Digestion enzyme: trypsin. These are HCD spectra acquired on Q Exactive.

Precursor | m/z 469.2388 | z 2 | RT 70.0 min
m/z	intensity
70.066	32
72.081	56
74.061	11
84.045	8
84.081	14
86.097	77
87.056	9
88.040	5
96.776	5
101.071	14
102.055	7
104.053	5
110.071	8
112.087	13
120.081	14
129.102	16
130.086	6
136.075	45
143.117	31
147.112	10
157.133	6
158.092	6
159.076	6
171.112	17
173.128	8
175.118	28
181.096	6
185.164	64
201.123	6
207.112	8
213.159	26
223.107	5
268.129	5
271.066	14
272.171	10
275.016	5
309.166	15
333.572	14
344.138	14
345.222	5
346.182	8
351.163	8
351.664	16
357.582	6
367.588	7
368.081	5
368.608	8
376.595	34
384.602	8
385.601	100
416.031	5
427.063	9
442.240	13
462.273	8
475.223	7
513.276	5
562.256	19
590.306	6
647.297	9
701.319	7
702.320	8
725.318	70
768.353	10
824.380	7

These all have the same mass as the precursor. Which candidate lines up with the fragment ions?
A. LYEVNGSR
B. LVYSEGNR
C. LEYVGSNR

B fits best. Matches among the b and y ions: 2 for A, 7 for B and 2 for C.

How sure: 0.99
Labelled peaks:
mz,ion
72.081,Imm-V
84.045,Imm-E-H2O
86.097,Imm-L/I
87.056,Imm-N
102.055,Imm-E
112.087,Imm-R-NH3
136.075,Imm-Y
158.092,y1-NH3
175.118,y1
185.164,a2
213.159,b2
346.182,y3
475.223,y4
562.256,y5
725.318,y6
824.380,y7